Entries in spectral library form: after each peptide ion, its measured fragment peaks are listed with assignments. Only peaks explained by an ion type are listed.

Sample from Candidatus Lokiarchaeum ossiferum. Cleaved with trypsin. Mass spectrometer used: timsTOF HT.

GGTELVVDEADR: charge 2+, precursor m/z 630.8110
"803.390","100.0" (y7)
"704.320","72.0" (y6)
"916.474","59.0" (y8)
"605.259","23.4" (y5)
"490.229","13.7" (y4)
"557.296","13.6" (b6)
"361.180","13.0" (y3)
"1045.510","10.3" (y9)
"327.129","9.5" (b4-H2O)
"458.228","9.0" (b5)
"656.364","6.8" (b7)
"1027.501","6.6" (y9-H2O)
"440.215","5.6" (b5-H2O)
"430.230","4.0" (a5)
"345.141","3.8" (b4)
Confidence: 99%

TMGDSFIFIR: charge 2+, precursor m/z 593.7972
"954.505","100.0" (y8)
"782.453","24.6" (y6)
"548.362","13.3" (y4)
"695.427","12.4" (y5)
"897.475","6.7" (y7)
"435.271","5.5" (y3)
"543.273","4.0" (y9 2+)
"936.484","3.8" (y8-H2O)
"205.102","3.1" (a2)
"1085.552","2.5" (y9)
"387.135","2.0" (b4-H2O)
"288.203","2.0" (y2)
"290.113","2.0" (b3)
"585.298","1.9" (precursor-NH3 2+)
"534.266","1.9" (y9-H2O 2+)
"534.760","1.8" (y9-NH3 2+)
"879.463","1.6" (y7-H2O)
"405.149","1.5" (b4)
"418.242","1.4" (y3-NH3)
Confidence: 99%

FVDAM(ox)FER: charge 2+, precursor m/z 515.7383
"784.330","100.0" (y6)
"720.329","59.0" (y6-CH4SO)
"883.396","25.2" (y7)
"669.300","19.7" (y5)
"605.308","9.6" (y5-CH4SO)
"598.266","8.6" (y4)
"451.227","7.6" (y3)
"819.401","4.3" (y7-CH4SO)
"247.145","4.2" (b2)
"304.163","3.3" (y2)
"362.174","2.3" (b3)
"334.109","2.1" (int(DAM(ox)))
"766.317","1.9" (y6-H2O)
"219.150","1.7" (a2)
Confidence: 99%

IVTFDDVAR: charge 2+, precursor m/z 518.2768
"823.395","100.0" (y7)
"575.281","21.0" (y5)
"922.468","19.6" (y8)
"722.355","9.5" (y6)
"509.268","4.4" (precursor-H2O 2+)
"452.732","4.4" (y8-H2O 2+)
"460.255","3.9" (y4)
Confidence: 98%